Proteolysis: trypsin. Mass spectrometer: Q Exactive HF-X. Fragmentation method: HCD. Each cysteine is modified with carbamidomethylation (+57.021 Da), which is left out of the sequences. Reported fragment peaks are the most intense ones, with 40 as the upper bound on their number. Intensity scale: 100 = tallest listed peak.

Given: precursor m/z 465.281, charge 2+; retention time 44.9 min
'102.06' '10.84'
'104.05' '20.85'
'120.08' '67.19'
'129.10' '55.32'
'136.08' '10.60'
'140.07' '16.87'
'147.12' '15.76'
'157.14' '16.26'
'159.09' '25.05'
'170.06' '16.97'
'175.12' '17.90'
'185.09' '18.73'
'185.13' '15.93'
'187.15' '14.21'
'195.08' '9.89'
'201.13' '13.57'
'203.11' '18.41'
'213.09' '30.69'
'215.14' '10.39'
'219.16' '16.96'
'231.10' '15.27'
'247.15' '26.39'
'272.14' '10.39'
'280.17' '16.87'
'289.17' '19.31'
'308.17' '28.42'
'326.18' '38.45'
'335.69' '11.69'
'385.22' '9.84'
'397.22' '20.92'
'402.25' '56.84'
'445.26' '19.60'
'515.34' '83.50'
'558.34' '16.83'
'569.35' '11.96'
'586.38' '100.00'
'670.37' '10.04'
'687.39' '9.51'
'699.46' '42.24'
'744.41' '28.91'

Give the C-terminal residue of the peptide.
Asparagine, symbol N.

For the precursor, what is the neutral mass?
The value is 928.547 Da, the product of (m/z − 1.00728) and 2.

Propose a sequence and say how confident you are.
ETLALLRN, probability 99%

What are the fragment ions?
586.38 y5+, 515.34 y4+, 402.25 y3+, 699.46 y6+, 326.18 b3-H2O+, 213.09 b2-H2O+, 397.22 b4-H2O+, 289.17 y2+, 203.11 a2+, 157.14 internal LA-CO, 185.13 internal LA, 231.10 b2+, 187.15 internal TL-CO, 569.35 y5-NH3+, 102.06 a1+, 215.14 internal TL, 272.14 y2-NH3+, 385.22 y3-NH3+